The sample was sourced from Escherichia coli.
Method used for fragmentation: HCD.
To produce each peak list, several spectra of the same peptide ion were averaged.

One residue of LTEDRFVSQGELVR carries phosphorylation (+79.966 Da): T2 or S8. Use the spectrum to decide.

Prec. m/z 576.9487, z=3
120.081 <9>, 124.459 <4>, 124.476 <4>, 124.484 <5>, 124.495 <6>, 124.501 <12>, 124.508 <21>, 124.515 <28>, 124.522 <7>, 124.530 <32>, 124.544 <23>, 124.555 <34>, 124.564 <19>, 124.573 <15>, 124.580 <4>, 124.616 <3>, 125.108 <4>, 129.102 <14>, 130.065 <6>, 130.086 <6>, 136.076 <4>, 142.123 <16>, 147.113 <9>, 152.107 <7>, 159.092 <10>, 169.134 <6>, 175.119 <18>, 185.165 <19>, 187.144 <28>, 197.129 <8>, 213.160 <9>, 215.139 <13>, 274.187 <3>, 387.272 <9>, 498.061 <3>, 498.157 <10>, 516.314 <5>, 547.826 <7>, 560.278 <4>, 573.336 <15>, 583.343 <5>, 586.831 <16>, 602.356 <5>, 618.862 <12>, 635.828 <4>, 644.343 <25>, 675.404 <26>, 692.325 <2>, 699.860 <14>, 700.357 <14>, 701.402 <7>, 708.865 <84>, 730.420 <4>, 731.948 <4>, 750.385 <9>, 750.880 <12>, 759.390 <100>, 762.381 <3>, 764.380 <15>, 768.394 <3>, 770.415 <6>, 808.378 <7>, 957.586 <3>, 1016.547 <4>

It is on S8, making the peptide LTEDRFVS[Phospho]QGELVR. S8 accounts for b2 at 215.139 and b6 at 762.381, which T2 cannot do.

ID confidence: very high
Fragment ions: y1 +R (175.119); y2 +V (274.187); y3 +L (387.272); y4 +E (516.314); y5 +G (573.336); y13²⁺ (808.378); b2 +LT (215.139); b6 (762.381); y7-H3PO4 (770.415); y9-H3PO4 (1016.547); y10-H3PO4²⁺ (586.831); y11-H3PO4²⁺ (644.343); y12-H3PO4²⁺ (708.865); y13-H3PO4²⁺ (759.390); b2-H2O (197.129); a2 (187.144); internal-LV-CO (185.165); internal-LV (213.160); imm. F (120.081)